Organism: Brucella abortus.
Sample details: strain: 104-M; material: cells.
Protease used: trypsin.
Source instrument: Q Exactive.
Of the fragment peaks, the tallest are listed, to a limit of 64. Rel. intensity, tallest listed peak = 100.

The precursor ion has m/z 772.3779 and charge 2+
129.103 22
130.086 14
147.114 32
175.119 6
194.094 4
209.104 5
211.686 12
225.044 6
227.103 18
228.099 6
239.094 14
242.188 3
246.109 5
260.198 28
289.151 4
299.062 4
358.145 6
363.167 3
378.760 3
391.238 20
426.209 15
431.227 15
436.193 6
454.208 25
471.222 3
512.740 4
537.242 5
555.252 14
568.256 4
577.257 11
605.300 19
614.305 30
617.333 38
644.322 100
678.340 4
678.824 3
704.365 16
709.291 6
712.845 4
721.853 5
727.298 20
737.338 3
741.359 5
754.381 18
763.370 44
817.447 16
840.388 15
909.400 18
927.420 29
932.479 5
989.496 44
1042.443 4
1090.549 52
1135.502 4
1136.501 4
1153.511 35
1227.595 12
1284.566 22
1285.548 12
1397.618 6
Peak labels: 1090.549 y10, 989.496 y9, 763.370 precursor-H2O++, 617.333 y5, 1153.511 b12, 147.114 y1, 614.305 y11++, 927.420 b10, 260.198 y2, 454.208 b5, 129.103 y1-H2O, 1284.566 b13, 391.238 y3, 727.298 b8, 605.300 y11-H2O++, 227.103 int. PE, 909.400 b10-H2O, 817.447 y7, 704.365 y6, 840.388 b9, 426.209 a5, 130.086 y1-NH3, 555.252 b6, 1227.595 y11, 577.257 b12++, 228.099 b3-H2O, 358.145 int. PEM, 436.193 b5-H2O, 1397.618 b14, 709.291 b8-H2O, 537.242 b6-H2O, 246.109 b3, 721.853 y14++, 932.479 y8, 209.104 int. AH, 1136.501 b12-H2O isotope, 1135.502 b12-H2O, 678.340 y13++, 512.740 b11++, 712.845 y14-H2O++, 568.256 b12-H2O++, 242.188 y2-H2O
Proposed sequence: TSGAHTGDISPEMLK (confidence 99%)
PTMs: none; Chemical formula: C64H106N18O24S; Mass error: +4.2 ppm; Cleavages seen: 14 of 14; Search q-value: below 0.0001; Neutral mass: 1542.741 Da; Order not fixed by the main ion series: none